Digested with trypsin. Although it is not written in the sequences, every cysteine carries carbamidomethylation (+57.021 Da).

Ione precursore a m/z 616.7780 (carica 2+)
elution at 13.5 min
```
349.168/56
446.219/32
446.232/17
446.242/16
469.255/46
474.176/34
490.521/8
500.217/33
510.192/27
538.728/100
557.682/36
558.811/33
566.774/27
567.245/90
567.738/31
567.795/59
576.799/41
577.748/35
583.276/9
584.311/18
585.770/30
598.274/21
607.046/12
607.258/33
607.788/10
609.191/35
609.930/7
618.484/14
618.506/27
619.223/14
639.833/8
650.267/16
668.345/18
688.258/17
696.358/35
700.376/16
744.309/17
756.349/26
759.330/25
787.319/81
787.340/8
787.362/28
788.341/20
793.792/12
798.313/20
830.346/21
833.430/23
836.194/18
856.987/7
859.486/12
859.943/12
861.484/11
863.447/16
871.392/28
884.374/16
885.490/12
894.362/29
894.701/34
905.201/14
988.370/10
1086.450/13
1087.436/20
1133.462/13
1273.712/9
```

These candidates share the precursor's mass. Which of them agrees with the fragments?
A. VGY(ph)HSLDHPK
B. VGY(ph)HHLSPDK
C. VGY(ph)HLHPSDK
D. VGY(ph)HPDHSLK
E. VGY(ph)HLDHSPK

C, sequence VGY(ph)HLHPSDK. The b and y ion matches total 6 for A, 8 for B, 12 for C, 6 for D and 8 for E.

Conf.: 99%
What each peak is: 349.168: y_3, 446.219: y_4, 583.276: y_5, 696.358: y_6, 833.430: y_7, 538.728: y_8++, 1133.462: y_9, 567.245: y_9++, 650.267: b_5, 787.319: b_6, 884.374: b_7, 1086.450: b_9, 759.330: a_6, 567.795: precursor-H3PO4++